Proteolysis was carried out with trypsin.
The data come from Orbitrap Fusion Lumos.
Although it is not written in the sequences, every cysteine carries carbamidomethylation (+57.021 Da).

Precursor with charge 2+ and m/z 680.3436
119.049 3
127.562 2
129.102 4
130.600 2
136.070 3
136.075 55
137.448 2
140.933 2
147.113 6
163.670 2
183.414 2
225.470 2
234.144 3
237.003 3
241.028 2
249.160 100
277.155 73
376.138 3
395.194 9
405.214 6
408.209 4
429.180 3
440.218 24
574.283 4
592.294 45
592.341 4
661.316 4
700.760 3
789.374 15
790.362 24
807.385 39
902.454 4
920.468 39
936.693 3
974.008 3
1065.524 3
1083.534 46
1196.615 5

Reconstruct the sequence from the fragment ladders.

For the precursor at m/z 680.3436 in charge state 2+, the neutral mass is 1358.673 Da.

y ions read from the C-terminal end; the starting point is water plus a proton (19.018):
y1 147.113: +128.095 = K
y2 234.144: +87.031 = S
y4 408.209: +174.065 = perhaps S + S
y6 592.294: +184.085 = a gap that may be P + S (this step gives no order)
y8 807.385: +215.091 = a gap that may be N + T, or Q + S (this step gives no order)
y9 920.468: +113.083 = L/I
y10 1083.534: +163.066 = Y
y11 1196.615: +113.081 = L/I
Interval from the last y ion to the full peptide (MH+): 163.06 = Y

Stepping through the b ions from the N-terminus, beginning from a proton (1.007):
b2 277.155: +276.148 = a gap that may be L/I + Y (this step gives no order)
b3 440.218: +163.063 = Y

What the steps support is YLYL[215.091][184.085][174.065]SK; they leave the rest open. Leu and Ile weigh the same, so both are written L.

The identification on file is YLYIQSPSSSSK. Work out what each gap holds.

215.091: QS, 215.091 by calculation
184.085: PS, 184.085 by calculation
174.065: SS, 174.064 by calculation
Its calculated mass is 1358.672 Da, and the precursor gives 1358.673.

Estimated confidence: 99%
Matched peaks:
249.160: a2
277.155: b2
136.075: Y immonium
1083.534: y10
592.294: y6
920.468: y9
807.385: y8
440.218: b3
790.362: y8-NH3
789.374: y8-H2O
395.194: y8-H2O++
405.214: int(YIQ)
147.113: y1
1196.615: y11
902.454: y9-H2O
408.209: y4
661.316: y7-H2O
574.283: y6-H2O
129.102: y1-H2O
1065.524: y10-H2O
234.144: y2